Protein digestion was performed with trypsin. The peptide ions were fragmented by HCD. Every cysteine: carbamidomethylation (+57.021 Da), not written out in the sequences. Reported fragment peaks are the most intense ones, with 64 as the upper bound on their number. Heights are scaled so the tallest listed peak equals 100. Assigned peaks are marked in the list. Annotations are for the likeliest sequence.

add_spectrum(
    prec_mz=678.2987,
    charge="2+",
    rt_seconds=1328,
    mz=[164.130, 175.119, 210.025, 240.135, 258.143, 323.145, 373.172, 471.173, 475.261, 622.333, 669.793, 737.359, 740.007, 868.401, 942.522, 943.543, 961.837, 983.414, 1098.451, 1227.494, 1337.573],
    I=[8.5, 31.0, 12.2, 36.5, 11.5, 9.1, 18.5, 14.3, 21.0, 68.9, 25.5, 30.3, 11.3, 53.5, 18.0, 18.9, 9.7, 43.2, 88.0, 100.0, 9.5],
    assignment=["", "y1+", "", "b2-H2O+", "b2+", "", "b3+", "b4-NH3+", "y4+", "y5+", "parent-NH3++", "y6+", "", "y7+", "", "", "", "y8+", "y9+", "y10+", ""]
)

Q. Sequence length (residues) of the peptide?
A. 11 amino acid residues.

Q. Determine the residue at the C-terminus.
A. Residue: arginine (R).

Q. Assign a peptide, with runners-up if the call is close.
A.
#1 KEDDMDFSNVR (firm)

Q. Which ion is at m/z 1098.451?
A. m/z 1098.451 is due to y9+, that is, the last 9 residues (DDMDFSNVR), charge 1+.